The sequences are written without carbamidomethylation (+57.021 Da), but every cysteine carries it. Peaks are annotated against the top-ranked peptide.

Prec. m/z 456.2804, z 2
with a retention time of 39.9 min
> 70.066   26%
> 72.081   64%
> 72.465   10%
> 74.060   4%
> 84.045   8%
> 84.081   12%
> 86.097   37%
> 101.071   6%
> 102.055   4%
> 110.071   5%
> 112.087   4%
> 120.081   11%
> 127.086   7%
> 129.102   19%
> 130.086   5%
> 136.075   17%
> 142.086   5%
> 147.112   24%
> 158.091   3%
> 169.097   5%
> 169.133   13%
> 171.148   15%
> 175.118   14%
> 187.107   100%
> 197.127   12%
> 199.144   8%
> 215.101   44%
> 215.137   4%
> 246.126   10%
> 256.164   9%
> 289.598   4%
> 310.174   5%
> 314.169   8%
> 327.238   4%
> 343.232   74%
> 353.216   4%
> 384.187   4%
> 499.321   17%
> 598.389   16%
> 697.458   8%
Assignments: y1 147.112; y3 343.232; y5 499.321; y6 598.389; y7 697.458; b2 215.101; b3 314.169; y1-H2O 129.102; y1-NH3 130.086; a2 187.107; VP-CO internal 169.133; VV-CO internal 171.148; VP internal 197.127; VV internal 199.144; VVG internal 256.164; VGVP internal 353.216; imm P 70.066; imm V 72.081; imm K-NH3 84.081
Assignment: DVVVGVPVK 0.99
Modified residues: none
Elemental formula: C42H74N10O12
Theoretical neutral mass: 910.5488 Da
Error: -2.8 ppm
Explained intensity: 74%
Source protein: Malate dehydrogenase (mdh, A0A0K2GHM5)
Location: 263-271
Organism: Nitrospira moscoviensis

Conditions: The sample derives from Nitrospira moscoviensis. Sample details: run type: fraction series; strain: M-1; genome: NZ_CP011801.1; material: cells; medium: NOB mineral salts medium with nitrite; setting: membrane bioreactor, steady state; extract: soluble protein fraction, high pH reversed-phase fractionated; fraction: high pH fraction 3. The sample was digested using trypsin. Analysis was carried out on Q Exactive.